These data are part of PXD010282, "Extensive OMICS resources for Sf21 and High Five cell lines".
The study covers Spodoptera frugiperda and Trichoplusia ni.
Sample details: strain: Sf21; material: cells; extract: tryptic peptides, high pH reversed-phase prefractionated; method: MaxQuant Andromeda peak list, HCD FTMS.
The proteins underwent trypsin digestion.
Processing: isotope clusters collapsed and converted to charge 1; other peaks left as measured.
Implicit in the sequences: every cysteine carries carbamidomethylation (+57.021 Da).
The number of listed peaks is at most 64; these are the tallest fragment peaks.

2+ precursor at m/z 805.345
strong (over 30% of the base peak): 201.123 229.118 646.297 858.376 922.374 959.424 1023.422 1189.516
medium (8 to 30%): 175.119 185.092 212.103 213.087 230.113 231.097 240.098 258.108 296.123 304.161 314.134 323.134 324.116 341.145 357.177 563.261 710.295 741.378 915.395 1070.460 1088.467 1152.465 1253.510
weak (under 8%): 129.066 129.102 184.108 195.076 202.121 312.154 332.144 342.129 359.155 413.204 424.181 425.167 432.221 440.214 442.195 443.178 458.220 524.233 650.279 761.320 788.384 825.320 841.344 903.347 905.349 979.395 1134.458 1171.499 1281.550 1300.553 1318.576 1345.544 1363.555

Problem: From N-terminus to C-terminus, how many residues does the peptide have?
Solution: A total of 13 residues.

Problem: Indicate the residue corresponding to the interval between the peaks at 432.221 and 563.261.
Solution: That is a gap of 131.040, so it matches methionine (M) (residue mass 131.040).

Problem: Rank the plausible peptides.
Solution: VEQTETPDM[Oxidation]MQER [fairly high]; alternatively VEQTETPDMM[Oxidation]QER [very low]
The fragments leave the site open.

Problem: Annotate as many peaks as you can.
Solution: y1 175.119, a2 201.123, b2 229.118, TPD-H2O internal 296.123, y2 304.161, TPD internal 314.134, TET internal 332.144, EQT-H2O internal 341.145, b3 357.177, EQT internal 359.155, y3 432.221, b4-H2O 440.214, ETPD internal 443.178, b4 458.220, y4 563.261, y5-CH4SO 646.297, y5 710.295, y6-CH4SO 761.320, y6 825.320, y7-CH4SO 858.376, y7-NH3 905.349, y7 922.374, y8-CH4SO 959.424, y8 1023.422, y9-CH4SO 1088.467, y9-H2O 1134.458, y9 1152.465, y10-CH4SO 1189.516, y10 1253.510, y11-H2O 1363.555